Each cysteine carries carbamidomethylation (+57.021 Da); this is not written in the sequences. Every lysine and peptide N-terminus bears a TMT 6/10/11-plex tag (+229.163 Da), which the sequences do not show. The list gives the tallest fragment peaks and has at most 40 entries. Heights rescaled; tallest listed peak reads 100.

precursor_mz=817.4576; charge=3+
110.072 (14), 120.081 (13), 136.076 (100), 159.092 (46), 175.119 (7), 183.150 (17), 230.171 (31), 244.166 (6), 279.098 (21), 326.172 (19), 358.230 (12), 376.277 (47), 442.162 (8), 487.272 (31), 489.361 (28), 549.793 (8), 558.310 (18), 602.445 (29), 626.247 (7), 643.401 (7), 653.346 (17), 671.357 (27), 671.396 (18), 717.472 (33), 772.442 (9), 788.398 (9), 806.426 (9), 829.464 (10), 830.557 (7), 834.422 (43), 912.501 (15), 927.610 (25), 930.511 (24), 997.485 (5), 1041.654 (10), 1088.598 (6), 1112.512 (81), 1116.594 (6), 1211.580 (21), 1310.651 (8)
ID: QEPSYYDVVVNPIDLLK [near certain, 99%]
Modifications: only the fixed ones; Elemental formula: C108[13C]8H182N22[15N]2O33; Monoisotopic mass: 2449.3510 Da; Precursor error: -0.0 ppm; Explained intensity: 73%; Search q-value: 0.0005; Measured neutral mass: 2449.351 Da; Order taken from the database: P3-S4
Assignments: 136.076 -> imm. Y, 230.171 -> intact tag, 279.098 -> int YD, 326.172 -> int PID, 358.230 -> b1, 376.277 -> y1, 442.162 -> int YYD, 487.272 -> b2, 489.361 -> y2, 602.445 -> y3, 626.247 -> int PSYYD, 653.346 -> b4-H2O, 671.357 -> b4, 717.472 -> y4, 806.426 -> a5, 830.557 -> y5, 834.422 -> b5, 927.610 -> y6, 997.485 -> b6, 1041.654 -> y7, 1112.512 -> b7, 1211.580 -> b8, 1310.651 -> b9

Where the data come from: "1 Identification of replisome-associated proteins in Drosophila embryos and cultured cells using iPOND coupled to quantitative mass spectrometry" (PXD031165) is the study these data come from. This sample is of Drosophila melanogaster origin. Conditions of this sample: extract: iPOND streptavidin pull-down of EdU-labelled nascent chromatin; multiplexed conditions: EdU pulse and thymidine chase replicates. Digestion was done with trypsin. The data were collected using HCD fragmentation.